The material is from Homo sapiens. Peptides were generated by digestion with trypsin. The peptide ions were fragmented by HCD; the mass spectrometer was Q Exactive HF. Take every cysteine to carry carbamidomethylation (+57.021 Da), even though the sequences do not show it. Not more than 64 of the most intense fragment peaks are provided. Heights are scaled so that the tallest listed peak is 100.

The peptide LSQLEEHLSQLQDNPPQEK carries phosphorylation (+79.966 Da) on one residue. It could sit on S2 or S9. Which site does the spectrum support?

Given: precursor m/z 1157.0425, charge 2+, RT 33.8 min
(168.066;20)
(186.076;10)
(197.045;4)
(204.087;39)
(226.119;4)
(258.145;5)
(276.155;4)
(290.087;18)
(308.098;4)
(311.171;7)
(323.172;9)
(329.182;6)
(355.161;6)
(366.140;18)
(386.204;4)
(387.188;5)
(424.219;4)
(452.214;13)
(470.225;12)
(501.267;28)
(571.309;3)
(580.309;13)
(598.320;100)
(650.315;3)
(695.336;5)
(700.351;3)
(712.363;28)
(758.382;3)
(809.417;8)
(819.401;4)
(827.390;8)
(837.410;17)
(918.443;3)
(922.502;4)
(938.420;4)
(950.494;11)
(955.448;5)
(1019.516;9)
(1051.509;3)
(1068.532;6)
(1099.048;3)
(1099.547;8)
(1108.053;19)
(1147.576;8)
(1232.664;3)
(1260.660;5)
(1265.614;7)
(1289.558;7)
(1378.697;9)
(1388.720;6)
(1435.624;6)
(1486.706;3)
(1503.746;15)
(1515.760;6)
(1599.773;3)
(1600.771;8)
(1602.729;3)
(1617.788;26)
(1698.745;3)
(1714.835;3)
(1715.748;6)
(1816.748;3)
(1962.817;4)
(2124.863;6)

S9, not S2, is consistent with b(3) at 329.182, b(7) at 837.410 and b(8) at 950.494. site: S9 | peptide: LSQLEEHLS[Phospho]QLQDNPPQEK.

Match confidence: very strong
Assigned peaks:
  598.320 y(5)
  501.267 y(4)
  712.363 y(6)
  1617.788 b(14)-H3PO4
  1108.053 precursor-H3PO4(2+)
  837.410 b(7)
  1503.746 b(13)-H3PO4
  452.214 int PPQE
  580.309 y(5)-H2O
  950.494 b(8)
  1378.697 y(12)-H3PO4
  1019.516 b(9)-H3PO4
  323.172 int PPQ
  809.417 a(7)
  827.390 y(7)
  1147.576 b(10)-H3PO4
  1265.614 y(11)-H3PO4
  311.171 b(3)-H2O
  1388.720 b(12)-H3PO4
  1068.532 y(9)
  1515.760 y(13)-H3PO4
  329.182 b(3)
  355.161 int PQE
  955.448 y(8)
  695.336 y(6)-NH3
  1260.660 b(11)-H3PO4
  387.188 y(3)-NH3
  258.145 y(2)-H2O
  226.119 int PQ
  922.502 a(8)
  819.401 b(7)-H2O
  938.420 y(8)-NH3
  276.155 y(2)
  386.204 y(3)-H2O
  1486.706 b(12)
  1051.509 y(9)-NH3
  1714.835 b(15)-H3PO4
  758.382 y(13)-H3PO4(2+)
  700.351 b(6)
  571.309 b(5)
  1698.745 b(14)-NH3